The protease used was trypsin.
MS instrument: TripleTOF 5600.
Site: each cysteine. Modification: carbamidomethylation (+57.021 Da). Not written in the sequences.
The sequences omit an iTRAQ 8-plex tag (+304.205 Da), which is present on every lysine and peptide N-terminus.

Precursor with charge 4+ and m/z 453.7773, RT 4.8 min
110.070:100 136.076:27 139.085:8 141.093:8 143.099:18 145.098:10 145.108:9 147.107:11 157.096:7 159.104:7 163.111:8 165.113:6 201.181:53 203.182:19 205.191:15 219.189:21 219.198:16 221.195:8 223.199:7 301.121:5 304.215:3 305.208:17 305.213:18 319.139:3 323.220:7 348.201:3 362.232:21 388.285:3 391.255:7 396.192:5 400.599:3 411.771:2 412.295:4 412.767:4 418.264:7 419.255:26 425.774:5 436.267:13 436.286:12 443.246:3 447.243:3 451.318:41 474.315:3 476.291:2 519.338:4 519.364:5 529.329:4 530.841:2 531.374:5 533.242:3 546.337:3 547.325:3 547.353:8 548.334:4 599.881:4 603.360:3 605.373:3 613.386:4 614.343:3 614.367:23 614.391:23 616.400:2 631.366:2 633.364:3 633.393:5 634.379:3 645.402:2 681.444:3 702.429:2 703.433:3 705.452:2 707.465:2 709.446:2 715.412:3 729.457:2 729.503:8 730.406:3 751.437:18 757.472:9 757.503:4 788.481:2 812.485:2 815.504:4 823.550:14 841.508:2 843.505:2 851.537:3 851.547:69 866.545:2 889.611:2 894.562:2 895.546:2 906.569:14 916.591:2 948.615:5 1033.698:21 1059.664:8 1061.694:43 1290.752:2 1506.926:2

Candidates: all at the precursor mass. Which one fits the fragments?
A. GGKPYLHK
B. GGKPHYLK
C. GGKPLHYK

C
The counts of b and y ions that match are 5 for A, 5 for B and 9 for C.

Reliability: almost certain
Annotation:
- imm(H), 110.070
- b3, 851.547
- b5, 1061.694
- y1, 451.318
- imm(Y), 136.076
- b2, 419.255
- y2, 614.391
- a5, 1033.698
- b1, 362.232
- y3, 751.437
- intact tag, 305.213
- a3, 823.550
- precursor(2+), 906.569
- a2, 391.255
- b4, 948.615
- b6(2+), 599.881
- internal PLH, 348.201